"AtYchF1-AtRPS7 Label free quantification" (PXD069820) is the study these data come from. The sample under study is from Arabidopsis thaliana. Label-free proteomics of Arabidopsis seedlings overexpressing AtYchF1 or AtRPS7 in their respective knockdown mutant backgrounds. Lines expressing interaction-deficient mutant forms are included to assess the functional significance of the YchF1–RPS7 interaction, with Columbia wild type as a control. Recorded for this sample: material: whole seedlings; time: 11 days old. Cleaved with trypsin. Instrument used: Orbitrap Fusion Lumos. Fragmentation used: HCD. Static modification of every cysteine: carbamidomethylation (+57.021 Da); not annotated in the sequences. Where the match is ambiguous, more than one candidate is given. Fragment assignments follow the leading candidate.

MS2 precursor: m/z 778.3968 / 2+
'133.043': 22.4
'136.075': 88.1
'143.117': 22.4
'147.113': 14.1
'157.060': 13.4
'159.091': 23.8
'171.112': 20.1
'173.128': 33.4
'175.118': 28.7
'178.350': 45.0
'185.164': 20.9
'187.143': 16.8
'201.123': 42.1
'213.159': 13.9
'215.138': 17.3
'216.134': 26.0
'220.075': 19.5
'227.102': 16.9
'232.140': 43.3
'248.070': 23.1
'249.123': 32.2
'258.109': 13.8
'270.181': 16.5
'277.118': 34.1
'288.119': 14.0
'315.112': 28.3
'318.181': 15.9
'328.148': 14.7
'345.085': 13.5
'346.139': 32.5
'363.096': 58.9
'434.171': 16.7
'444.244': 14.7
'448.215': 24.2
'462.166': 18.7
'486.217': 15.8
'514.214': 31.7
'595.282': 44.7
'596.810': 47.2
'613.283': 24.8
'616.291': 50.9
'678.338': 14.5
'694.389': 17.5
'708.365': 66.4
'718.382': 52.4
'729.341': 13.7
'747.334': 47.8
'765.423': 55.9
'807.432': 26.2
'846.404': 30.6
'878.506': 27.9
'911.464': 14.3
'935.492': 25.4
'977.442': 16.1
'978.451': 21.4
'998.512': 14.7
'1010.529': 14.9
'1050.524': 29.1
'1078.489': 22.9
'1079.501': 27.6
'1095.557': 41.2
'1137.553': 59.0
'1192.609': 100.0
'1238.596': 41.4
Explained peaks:
m/z 175.118: y1
m/z 232.140: y2
m/z 448.215: y4
m/z 595.282: y5
m/z 708.365: y6
m/z 807.432: y7
m/z 935.492: y8
m/z 1050.524: y9
m/z 1137.553: y10
m/z 1238.596: y11
m/z 171.112: b2
m/z 318.181: b3
m/z 143.117: a2
Interpretation: GLFTSDQVLFTDGR 90%
PTMs: none; Precursor error: +7.2 ppm; Bonds covered: 11 of 13; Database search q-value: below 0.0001; Precursor neutral mass: 1554.779 Da; Residues whose order the peaks leave open: G1-L2, T11-D12